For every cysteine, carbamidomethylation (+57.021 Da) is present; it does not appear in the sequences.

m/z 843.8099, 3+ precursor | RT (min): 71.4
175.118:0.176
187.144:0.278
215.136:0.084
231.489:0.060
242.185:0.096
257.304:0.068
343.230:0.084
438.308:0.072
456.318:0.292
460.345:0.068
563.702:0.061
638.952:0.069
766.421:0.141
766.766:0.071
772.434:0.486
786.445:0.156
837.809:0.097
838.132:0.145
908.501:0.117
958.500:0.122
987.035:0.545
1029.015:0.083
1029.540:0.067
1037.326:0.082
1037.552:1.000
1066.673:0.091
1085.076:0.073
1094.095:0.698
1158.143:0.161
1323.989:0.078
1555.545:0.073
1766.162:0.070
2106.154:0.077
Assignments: 175.118 is y1+ +R, 1066.673 is y9+, 786.445 is y13++, 987.035 is y17++, 1037.552 is y18++ +T, 1094.095 is y19++ +L, 1158.143 is y20++ +K, 772.434 is y20+++, 215.136 is b2+ +TL, 343.230 is b3+ +K, 456.318 is b4+ +L, 1085.076 is y19-H2O++, 438.308 is b4-H2O+, 187.144 is a2+, 837.809 is p-H2O+++, 838.132 is p-NH3+++, 242.185 is int LK
Putative IDs:
1) TLKLTGTQDEYGRPVLLLNNKR - probable, 90%
PTMs: none | Theoretical neutral mass: 2528.4075 Da | Precursor mass error: +0.2 ppm | Share of listed intensity explained: 78% | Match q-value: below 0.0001 | Protein match: Spore copper-dependent laccase (Outer coat) (BATR1942_00660, A0ABN3Z8T9) | Protein positions: 371-392 | Observed mass: 2528.408 Da

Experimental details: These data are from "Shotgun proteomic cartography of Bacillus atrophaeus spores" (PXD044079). Biological source: Bacillus atrophaeus ATCC 9372. Conditions of this sample: strain: ATCC 9372; material: spores; extract: SDS-PAGE single band, trypsin digest. The enzyme used for digestion was trypsin. The experiment used Q Exactive HF as its mass spectrometer.